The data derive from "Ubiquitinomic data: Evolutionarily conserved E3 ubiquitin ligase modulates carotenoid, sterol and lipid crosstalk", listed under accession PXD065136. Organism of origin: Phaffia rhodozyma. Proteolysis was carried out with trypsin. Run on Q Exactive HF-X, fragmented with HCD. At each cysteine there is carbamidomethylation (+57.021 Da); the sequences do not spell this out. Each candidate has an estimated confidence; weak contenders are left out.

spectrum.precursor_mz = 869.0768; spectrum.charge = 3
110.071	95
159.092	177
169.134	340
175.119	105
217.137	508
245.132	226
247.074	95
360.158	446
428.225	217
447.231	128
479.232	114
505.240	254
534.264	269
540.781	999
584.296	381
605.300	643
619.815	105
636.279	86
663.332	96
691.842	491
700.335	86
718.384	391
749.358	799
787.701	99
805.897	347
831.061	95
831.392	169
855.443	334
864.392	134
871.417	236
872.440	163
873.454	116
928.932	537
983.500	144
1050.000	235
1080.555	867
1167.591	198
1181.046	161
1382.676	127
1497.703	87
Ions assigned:
mz,ion
175.119,y1 +R
447.231,y4 +GQS
534.264,y5 +S
605.300,y6 +A
718.384,y7 +L
855.443,y8 +H
428.225,y8++
983.500,y10 +GA
1080.555,y11 +P
540.781,y11++
1167.591,y12 +S
584.296,y12++
619.815,y13++ +A
663.332,y14++ +S
1382.676,y15 +G
691.842,y15++
1497.703,y16 +D
805.897,y17++ +L
871.417,y18++ +M
928.932,y19++ +D
1050.000,y20++ +K(gg)
1181.046,y22++ +DF
787.701,y22+++
245.132,b2 +IM
360.158,b3 +D
749.358,b5 +FK(gg)
864.392,b6 +D
217.137,a2
247.074,internal MD
505.240,internal DFK(gg)
636.279,internal MDFK(gg)
110.071,imm(H)
Call: IMDFK(gg)DMLDGSASPGAHLASGQSR
How sure: confident
Other possibilities: n/a
Chemical formula: C108H173N33O38S2; Precursor error: +1.0 ppm; Intensity explained: 89%; Bonds covered: 19 of 23; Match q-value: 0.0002; Protein: G protein-coupled receptor, rhodopsin-like (A0A0F7SKV1); Observed mass: 2604.209 Da